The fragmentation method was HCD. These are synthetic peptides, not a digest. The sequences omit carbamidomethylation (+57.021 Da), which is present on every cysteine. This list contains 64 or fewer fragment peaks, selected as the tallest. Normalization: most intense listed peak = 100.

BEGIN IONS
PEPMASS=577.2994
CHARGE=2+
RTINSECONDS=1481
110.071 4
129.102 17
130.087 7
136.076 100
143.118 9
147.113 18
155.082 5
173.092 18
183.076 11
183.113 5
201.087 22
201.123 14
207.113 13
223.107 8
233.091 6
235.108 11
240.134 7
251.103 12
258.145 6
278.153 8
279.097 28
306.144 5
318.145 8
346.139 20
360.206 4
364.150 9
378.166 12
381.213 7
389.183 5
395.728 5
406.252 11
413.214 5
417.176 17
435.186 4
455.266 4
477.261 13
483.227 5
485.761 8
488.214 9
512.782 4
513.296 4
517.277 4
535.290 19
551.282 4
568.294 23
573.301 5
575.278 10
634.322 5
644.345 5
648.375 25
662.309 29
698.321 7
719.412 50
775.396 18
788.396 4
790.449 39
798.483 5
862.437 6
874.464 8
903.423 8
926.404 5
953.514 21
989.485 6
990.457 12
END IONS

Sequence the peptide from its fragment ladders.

For the precursor at m/z 577.2994 in charge state 2+, the neutral mass is 1152.584 Da.

With water plus a proton (19.018) as the starting point, the y ladder from the C-terminus reads:
y1 147.113: +128.095 = K
y2 278.153: +131.040 = M
y3 406.252: +128.099 = K
y4 535.290: +129.038 = E
y5 648.375: +113.085 = L/I
y6 719.412: +71.037 = A
y7 790.449: +71.037 = A
y8 953.514: +163.065 = Y
The whole peptide (MH+) lies 200.08 above the last y ion, matching a gap that may be A + E (this step gives no order)

Take a proton (1.007) as the start and read the b series from the N-terminus:
b2 201.087: +200.080 = a gap that may be A + E (this step gives no order)
b3 364.150: +163.063 = Y
b4 435.186: +71.036 = A

These singly charged ions give only part of the sequence: [200.080 Da]YAALEKMK. Any L could be I.

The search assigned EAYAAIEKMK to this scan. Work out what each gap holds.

200.080: EA, 200.080 by calculation
Its calculated mass is 1152.585 Da, and the precursor gives 1152.584.

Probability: 99%
Annotated peaks: 136.076 [imm. Y]; 719.412 [y6]; 790.449 [y7]; 648.375 [y5]; 568.294 [prec-18^2]; 201.087 [b2]; 953.514 [y8]; 346.139 [b3-18]; 535.290 [y4]; 173.092 [a2]; 147.113 [y1]; 129.102 [y1-18]; 417.176 [b4-18]; 477.261 [y8^2]; 207.113 [int AY-28]; 990.457 [b9-17]; 406.252 [y3]; 183.076 [b2-18]; 235.108 [int AY]; 488.214 [b5-18]; 364.150 [b3]; 278.153 [y2]; 240.134 [int EK-18]; 130.087 [y1-17]; 258.145 [int EK]; 989.485 [b9-18]; 306.144 [int AYA]; 389.183 [int EKM]; 395.728 [y7^2]; 512.782 [y9^2]; 435.186 [b4]; 517.277 [y4-18]; 360.206 [y6^2]
Probably mixed in: YDVLSGNQEK, charge 2, m/z 576.78; its peaks: 279.097 [b2]; 378.166 [b3]; 575.278 [y5]; 662.309 [y6]; 775.396 [y7]; 874.464 [y8]